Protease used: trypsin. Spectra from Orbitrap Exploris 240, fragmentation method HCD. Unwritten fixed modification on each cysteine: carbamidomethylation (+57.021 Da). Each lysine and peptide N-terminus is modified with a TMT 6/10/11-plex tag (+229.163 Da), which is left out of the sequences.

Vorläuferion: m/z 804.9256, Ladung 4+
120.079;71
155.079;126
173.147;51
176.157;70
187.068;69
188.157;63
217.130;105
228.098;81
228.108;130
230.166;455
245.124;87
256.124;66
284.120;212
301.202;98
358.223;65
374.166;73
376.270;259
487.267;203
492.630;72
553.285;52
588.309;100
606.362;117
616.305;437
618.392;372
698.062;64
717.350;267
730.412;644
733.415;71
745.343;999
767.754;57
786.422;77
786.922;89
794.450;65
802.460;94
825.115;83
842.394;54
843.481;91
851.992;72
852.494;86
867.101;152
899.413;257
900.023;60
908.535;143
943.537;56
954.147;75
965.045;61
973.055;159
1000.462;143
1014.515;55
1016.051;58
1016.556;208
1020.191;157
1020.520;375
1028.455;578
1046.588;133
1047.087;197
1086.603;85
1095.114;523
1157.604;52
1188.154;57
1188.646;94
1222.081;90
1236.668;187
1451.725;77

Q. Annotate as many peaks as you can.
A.
y1 +K: 376.270
y3 +LE: 618.392
y4 +D: 733.415
y9 2+: 802.460
y10 2+ +V: 851.992
y11 2+ +I: 908.535
y12 2+ +E: 973.055
y13 2+ +F: 1046.588
y13 3+: 698.062
y14 2+ +P: 1095.114
y14 3+: 730.412
y16 2+ +GE: 1188.154
y17 2+ +P: 1236.668
b1 +A: 301.202
b2 +G: 358.223
b3 +E: 487.267
b4 +E: 616.305
b5 +E: 745.343
b6 +P: 842.394
b7 +G: 899.413
b8 +E: 1028.455
b19 3+: 867.101
y10-NH3 2+: 843.481
y11-NH3 2+: 900.023
y14-NH3 2+: 1086.603
a4: 588.309
a5: 717.350
a8: 1000.462
PG internal: 155.079
GE internal: 187.068
PF-CO internal: 217.130
PF internal: 245.124
EPG internal: 284.120
EPF internal: 374.166
imm F: 120.079
tag ion: 230.166
y10 2+ 13C: 852.494
y13 2+ 13C: 1047.087
y16 2+ 13C: 1188.646

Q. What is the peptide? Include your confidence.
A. {"AGEEEPGEPFEIVERVKEDLEK": 0.99}

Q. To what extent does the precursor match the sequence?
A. Theory gives m/z 804.9365; the error is then -13.6 ppm.

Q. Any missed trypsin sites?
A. Uncut after R15 and K17; total 2.

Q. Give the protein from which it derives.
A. Ankyrin-2 (Ank2, Q8C8R3), residues 1507 to 1528.